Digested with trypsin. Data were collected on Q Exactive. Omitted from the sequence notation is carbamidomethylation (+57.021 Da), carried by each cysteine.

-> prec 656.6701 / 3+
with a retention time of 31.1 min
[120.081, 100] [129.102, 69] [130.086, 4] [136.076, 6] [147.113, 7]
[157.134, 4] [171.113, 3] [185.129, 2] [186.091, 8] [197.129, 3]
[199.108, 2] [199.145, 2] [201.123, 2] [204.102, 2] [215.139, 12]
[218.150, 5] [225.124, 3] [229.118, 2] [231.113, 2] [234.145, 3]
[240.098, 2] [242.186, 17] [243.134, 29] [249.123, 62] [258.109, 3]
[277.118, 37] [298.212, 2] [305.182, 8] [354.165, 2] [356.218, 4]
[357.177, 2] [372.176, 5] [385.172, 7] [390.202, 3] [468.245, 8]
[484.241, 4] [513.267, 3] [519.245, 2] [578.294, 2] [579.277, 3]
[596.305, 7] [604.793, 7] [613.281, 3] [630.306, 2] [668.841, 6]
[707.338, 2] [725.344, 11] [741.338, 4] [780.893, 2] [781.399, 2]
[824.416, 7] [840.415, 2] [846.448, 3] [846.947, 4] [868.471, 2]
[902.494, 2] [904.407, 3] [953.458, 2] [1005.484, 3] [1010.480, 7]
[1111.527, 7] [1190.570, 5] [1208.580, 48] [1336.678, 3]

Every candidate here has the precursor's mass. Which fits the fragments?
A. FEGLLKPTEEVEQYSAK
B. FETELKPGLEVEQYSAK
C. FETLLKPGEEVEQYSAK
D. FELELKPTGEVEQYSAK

D - FELELKPTGEVEQYSAK. Matched b and y ions: 10 for A, 10 for B, 10 for C and 18 for D.

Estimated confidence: 99%
Explained peaks: 120.08 (F immonium) | 129.10 (y1-H2O) | 130.09 (y1-NH3) | 136.08 (Y immonium) | 147.11 (y1) | 171.11 (int. PT-CO) | 199.11 (int. PT) | 201.12 (y2-NH3) | 215.14 (int. EL-CO) | 218.15 (y2) | 225.12 (int. EL-H2O) | 229.12 (int. EV) | 240.10 (int. EQ-H2O) | 242.19 (int. LK) | 243.13 (int. EL) | 249.12 (a2) | 258.11 (int. EQ) | 277.12 (b2) | 305.18 (y3) | 354.17 (int. ELE-H2O) | 356.22 (int. LEL) | 357.18 (int. VEQ) | 372.18 (int. ELE) | 385.17 (int. PTGE) | 390.20 (b3) | 468.25 (y4) | 484.24 (int. PTGEV) | 519.25 (b4) | 578.29 (y5-H2O) | 579.28 (y5-NH3) | 596.31 (y5) | 604.79 (y11 2+) | 613.28 (int. PTGEVE) | 668.84 (y12 2+) | 707.34 (y6-H2O) | 725.34 (y6) | 780.89 (y14-H2O 2+) | 781.40 (y14-NH3 2+) | 824.42 (y7) | 846.45 (y15 2+) | 846.95 (y15 2+ iso1) | 953.46 (y8) | 1010.48 (y9) | 1111.53 (y10) | 1190.57 (y11-H2O) | 1208.58 (y11) | 1336.68 (y12)